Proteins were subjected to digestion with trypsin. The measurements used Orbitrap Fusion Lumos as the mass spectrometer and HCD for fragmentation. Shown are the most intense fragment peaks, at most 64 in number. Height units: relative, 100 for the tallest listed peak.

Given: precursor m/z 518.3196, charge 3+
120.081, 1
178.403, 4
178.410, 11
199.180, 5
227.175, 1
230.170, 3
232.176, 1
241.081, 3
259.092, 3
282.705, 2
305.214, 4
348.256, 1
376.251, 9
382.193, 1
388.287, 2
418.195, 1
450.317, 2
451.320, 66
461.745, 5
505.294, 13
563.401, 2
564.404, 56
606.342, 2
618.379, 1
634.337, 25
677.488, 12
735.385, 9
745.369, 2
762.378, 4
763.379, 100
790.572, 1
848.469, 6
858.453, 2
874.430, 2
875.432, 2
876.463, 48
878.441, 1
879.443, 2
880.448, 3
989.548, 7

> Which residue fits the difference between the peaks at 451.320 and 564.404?
The distance between the peaks is 113.084, which fits the residue mass of leucine or isoleucine (L/I), 113.084.

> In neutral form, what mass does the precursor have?
Evaluating 3 × (m/z − 1.00728) gives 1551.937 Da.

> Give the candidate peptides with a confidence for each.
1. [+304.2071]-AEEELLLK[+304.2071] (0.99)

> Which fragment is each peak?
199.180 internal LL-CO; 227.175 internal LL; 241.081 internal EE-H2O; 259.092 internal EE; 282.705 y2(2+); 305.214 tag ion; 348.256 a1; 376.251 b1; 451.320 y1; 505.294 b2; 564.404 y2; 606.342 a3; 634.337 b3; 677.488 y3; 735.385 a4; 745.369 b4-H2O; 763.379 b4; 790.572 y4; 848.469 a5; 858.453 b5-H2O; 876.463 b5; 989.548 b6

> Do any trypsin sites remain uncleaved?
No missed cleavages.